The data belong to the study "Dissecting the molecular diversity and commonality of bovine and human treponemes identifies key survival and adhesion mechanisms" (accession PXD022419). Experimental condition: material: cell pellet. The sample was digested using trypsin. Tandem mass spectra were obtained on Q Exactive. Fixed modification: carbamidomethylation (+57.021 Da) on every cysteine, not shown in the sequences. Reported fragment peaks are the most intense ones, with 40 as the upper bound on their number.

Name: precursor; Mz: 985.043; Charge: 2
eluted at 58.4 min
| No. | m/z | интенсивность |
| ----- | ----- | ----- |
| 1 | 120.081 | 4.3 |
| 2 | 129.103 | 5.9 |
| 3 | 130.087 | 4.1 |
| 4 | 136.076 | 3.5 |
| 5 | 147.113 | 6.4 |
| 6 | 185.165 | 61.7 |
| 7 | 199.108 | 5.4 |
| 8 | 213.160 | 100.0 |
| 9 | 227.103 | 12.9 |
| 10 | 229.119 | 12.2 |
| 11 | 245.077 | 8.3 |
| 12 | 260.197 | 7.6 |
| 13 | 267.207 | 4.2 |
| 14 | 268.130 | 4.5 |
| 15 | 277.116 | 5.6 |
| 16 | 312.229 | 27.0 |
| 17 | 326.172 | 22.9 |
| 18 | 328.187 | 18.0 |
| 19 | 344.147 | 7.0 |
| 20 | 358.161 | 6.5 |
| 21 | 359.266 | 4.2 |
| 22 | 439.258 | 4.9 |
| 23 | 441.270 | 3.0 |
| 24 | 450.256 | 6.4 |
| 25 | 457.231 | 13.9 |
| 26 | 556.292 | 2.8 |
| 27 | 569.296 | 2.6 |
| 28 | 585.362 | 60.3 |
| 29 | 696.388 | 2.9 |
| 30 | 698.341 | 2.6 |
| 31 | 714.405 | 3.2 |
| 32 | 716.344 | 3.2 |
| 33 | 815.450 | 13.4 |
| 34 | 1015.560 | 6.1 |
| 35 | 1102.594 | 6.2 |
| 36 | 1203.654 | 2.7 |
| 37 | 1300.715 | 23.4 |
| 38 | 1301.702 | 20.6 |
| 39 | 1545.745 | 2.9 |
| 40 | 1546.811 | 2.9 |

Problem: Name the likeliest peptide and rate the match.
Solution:
1) VIVLDEPTSSLTEPEVIK [0.99]

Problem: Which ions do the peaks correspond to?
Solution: 129.103 is y1-H2O+, 130.087 is y1-NH3+, 147.113 is y1+, 185.165 is a2+, 199.108 is PT internal, 213.160 is b2+, 227.103 is EP internal, 229.119 is LD internal, 245.077 is DE internal, 260.197 is y2+, 312.229 is b3+, 326.172 is PEV internal, 328.187 is VLD internal, 358.161 is LDE internal, 359.266 is y3+, 439.258 is PEVI internal, 441.270 is IVLD internal, 457.231 is VLDE internal, 585.362 is y5+, 696.388 is y6-H2O+, 714.405 is y6+, 815.450 is y7+, 1015.560 is y9+, 1102.594 is y10+, 1203.654 is y11+, 1300.715 is y12+

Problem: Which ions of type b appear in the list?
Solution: b2 and b3.

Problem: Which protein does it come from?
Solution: Ribose/galactose/methyl galactoside import ATP-binding protein (HMPREF9195_01200, A0AA87NM07, Treponema medium), residues 162 to 179.

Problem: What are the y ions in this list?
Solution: y1, y2, y3, y5, y6, y7, y9, y10, y11 and y12.